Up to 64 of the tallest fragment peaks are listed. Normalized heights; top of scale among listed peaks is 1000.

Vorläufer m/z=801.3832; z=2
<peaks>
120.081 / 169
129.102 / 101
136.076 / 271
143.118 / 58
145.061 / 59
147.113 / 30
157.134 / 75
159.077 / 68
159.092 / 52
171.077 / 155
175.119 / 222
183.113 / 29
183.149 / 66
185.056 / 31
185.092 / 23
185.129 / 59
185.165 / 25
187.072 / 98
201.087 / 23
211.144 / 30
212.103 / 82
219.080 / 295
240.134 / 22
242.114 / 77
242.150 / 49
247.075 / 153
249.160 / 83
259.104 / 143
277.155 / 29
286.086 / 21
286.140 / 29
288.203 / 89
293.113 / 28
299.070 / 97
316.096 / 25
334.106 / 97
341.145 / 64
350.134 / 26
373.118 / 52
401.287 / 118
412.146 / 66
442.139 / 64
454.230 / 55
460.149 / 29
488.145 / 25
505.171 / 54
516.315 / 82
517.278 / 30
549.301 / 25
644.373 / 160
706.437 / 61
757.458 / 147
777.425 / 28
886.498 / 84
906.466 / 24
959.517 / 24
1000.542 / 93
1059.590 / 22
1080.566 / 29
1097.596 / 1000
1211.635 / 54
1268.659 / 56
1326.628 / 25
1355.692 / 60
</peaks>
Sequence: DMSGNPNELQDLLR
Probability correct: 0.99
Runners-up: none found
Molecular formula: C65H108N20O25S
Theoretical neutral mass: 1600.7515 Da
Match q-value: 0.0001
Observed mass: 1600.752 Da
Residues whose order the peaks leave open: D1-M2
Labelled peaks: 175.119 [y1], 288.203 [y2], 401.287 [y3], 516.315 [y4], 644.373 [y5], 757.458 [y6], 886.498 [y7], 1000.542 [y8], 1097.596 [y9], 549.301 [y9++], 1211.635 [y10], 1268.659 [y11], 1355.692 [y12], 247.075 [b2], 334.106 [b3], 505.171 [b5], 1080.566 [y9-NH3], 316.096 [b3-H2O], 373.118 [b4-H2O], 488.145 [b5-NH3], 219.080 [a2], 145.061 [SG internal], 212.103 [NP internal], 242.150 [LQ internal], 259.104 [SGN internal], 341.145 [PNE internal], 454.230 [PNEL internal]

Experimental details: The proteins were cleaved with trypsin. The instrument used was Q Exactive.